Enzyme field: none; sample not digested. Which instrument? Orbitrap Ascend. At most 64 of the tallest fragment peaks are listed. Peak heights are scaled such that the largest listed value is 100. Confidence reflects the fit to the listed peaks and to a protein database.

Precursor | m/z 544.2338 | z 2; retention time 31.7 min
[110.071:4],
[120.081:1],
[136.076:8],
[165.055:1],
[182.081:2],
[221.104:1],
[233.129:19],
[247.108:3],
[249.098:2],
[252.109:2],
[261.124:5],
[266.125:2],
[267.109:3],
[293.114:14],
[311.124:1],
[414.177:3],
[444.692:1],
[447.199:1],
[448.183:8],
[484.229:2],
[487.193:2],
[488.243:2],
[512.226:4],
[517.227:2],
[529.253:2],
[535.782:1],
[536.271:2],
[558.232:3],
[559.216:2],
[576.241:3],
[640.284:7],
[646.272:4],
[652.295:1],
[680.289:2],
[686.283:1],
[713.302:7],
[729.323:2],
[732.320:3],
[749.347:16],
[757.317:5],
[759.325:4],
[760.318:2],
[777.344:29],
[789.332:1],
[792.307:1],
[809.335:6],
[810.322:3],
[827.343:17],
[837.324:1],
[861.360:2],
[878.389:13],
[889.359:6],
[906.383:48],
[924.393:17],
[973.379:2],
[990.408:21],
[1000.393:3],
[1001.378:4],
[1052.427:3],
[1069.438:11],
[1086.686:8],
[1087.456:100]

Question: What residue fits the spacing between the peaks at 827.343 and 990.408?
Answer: The gap equals 163.065 and corresponds to tyrosine (Y), which has a residue mass of 163.063.

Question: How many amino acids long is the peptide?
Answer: It contains 8 residues.

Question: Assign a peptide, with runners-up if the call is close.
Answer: PYNHQHEY
Probability correct: 99%

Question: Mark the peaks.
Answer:
m/z 110.071: imm(H)
m/z 136.076: imm(Y)
m/z 182.081: y1
m/z 233.129: a2
m/z 249.098: internal HE-18
m/z 252.109: internal NH
m/z 261.124: b2
m/z 266.125: internal HQ
m/z 267.109: internal HE
m/z 293.114: y2-18
m/z 311.124: y2
m/z 414.177: y6(2+)
m/z 444.692: b7-18(2+)
m/z 448.183: y3
m/z 484.229: a4
m/z 487.193: y7-17(2+)
m/z 512.226: b4
m/z 517.227: internal NHQH
m/z 558.232: y4-18
m/z 559.216: y4-17
m/z 576.241: y4
m/z 640.284: b5
m/z 713.302: y5
m/z 749.347: a6
m/z 760.318: b6-17
m/z 777.344: b6
m/z 809.335: y6-18
m/z 810.322: y6-17
m/z 827.343: y6
m/z 878.389: a7
m/z 889.359: b7-17
m/z 906.383: b7
m/z 973.379: y7-17
m/z 990.408: y7
m/z 1087.456: precursor

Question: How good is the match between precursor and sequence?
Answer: Error +1.0 ppm vs. calculated m/z 544.2332.

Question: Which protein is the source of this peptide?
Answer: Acyl-CoA 6-desaturase (FADS2, O95864), residues 258 to 265.